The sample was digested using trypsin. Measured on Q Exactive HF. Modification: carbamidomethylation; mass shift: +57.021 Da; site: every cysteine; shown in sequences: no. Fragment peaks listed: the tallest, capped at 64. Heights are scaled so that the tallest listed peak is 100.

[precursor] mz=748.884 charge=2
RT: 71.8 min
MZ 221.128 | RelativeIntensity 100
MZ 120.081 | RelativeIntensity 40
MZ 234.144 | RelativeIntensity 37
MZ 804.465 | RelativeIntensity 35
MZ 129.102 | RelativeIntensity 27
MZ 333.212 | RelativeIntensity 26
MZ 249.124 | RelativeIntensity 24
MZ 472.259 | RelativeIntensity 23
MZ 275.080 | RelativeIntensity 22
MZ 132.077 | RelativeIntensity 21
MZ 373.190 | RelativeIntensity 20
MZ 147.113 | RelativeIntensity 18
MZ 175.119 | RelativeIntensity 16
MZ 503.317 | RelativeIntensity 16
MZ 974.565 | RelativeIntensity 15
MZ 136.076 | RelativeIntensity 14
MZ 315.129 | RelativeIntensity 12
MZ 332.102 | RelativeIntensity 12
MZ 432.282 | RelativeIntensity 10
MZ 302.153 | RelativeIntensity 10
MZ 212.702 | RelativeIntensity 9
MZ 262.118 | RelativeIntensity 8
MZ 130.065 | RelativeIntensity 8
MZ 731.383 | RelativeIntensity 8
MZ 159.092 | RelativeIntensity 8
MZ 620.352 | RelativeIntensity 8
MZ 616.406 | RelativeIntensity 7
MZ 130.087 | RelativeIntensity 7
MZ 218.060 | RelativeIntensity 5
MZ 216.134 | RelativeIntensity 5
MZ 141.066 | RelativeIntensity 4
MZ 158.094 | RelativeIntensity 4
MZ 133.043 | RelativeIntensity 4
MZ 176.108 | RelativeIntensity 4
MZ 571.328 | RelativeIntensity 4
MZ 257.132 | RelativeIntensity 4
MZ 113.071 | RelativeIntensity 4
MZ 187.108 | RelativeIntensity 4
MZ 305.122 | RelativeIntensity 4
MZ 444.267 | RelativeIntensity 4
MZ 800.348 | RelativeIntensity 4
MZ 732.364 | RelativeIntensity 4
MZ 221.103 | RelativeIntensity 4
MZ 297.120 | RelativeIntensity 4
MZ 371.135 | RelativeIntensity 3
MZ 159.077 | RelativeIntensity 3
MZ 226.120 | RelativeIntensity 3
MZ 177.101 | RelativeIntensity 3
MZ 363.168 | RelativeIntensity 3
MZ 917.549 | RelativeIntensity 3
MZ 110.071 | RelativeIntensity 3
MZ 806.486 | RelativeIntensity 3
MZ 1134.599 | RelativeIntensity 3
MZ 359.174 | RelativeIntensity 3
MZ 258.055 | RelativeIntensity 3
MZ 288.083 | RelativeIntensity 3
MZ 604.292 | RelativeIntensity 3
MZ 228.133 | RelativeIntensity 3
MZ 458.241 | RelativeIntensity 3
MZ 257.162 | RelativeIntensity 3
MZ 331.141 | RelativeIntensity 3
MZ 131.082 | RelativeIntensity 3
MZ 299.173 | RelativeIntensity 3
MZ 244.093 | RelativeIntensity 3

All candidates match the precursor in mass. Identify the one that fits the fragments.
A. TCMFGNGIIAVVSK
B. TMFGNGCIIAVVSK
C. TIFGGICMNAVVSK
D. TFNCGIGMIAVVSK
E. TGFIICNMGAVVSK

The answer is D. For the b and y ions, the match counts are 6 for A, 6 for B, 5 for C, 12 for D and 6 for E.

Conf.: 0.99
Peak annotations:
mz,ion
120.081,imm F
129.102,y(1)-H2O
130.087,y(1)-NH3
133.043,imm C(cam)
147.113,y(1)
187.108,internal VS
216.134,y(2)-H2O
218.060,internal CG
221.128,a(2)
228.133,internal GIG
234.144,y(2)
249.124,b(2)
262.118,internal FN
275.080,internal NC
302.153,internal IGM
331.141,internal CGI
332.102,internal NCG
333.212,y(3)
359.174,internal GIGM
363.168,b(3)
373.190,internal GMIA
432.282,y(4)
503.317,y(5)
616.406,y(6)
804.465,y(8)
917.549,y(9)
974.565,y(10)
1134.599,y(11)